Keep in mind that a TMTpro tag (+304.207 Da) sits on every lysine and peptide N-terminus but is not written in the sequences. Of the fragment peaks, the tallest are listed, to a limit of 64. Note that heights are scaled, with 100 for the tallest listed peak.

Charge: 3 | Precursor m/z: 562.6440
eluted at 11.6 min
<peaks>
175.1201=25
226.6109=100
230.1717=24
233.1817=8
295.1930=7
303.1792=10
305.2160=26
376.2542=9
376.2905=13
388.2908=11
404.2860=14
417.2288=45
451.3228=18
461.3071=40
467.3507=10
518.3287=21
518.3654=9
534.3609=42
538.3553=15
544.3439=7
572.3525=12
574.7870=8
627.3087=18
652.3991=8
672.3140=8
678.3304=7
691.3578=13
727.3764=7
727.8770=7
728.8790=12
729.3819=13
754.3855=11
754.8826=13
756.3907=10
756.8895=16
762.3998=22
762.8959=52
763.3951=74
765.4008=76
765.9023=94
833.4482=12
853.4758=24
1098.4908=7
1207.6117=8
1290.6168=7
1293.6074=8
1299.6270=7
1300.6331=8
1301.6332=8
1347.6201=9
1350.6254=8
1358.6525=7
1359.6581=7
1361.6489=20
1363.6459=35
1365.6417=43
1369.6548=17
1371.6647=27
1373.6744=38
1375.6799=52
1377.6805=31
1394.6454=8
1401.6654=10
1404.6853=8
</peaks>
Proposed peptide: AGREDSGGNSK
Confidence: good
Not ruled out: none in contention
Chemical formula: C56[13C]14H118N18[15N]4O25 | Theoretical neutral mass: 1684.8990 Da | Precursor mass error: +6.6 ppm | Bonds covered: 6 of 10 | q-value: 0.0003 | Protein: Kazrin (Kazn, Q69ZS8) | Location: 710-720 | Stretches of unproven order: G2-R3, E4-D5, S6-G8
Marked peaks: 295.1930 is b3++; 305.2160 is cleaved tag; 376.2542 is b1; 417.2288 is b5++; 451.3228 is y1; 538.3553 is y2; 572.3525 is b3-NH3; 574.7870 is b9++; 652.3991 is y3; 833.4482 is b5; 853.4758 is y6

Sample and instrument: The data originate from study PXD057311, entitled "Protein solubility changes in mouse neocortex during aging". This sample is of Mus musculus origin. Neocortex tissue fractions run on short gels, in-gel trypsin digestion, TMT 18-plex labelling, pooling, basic pH reverse phase fractionation, nano C18 LC-MS/MS (90 min gradient) in data-dependent HCD mode on an Orbitrap. Sample conditions: run type: fraction series; material: neocortex; fraction: basic pH fraction 54. Digestion of the proteins employed trypsin. Instrument: Orbitrap Exploris 480; fragmentation: HCD.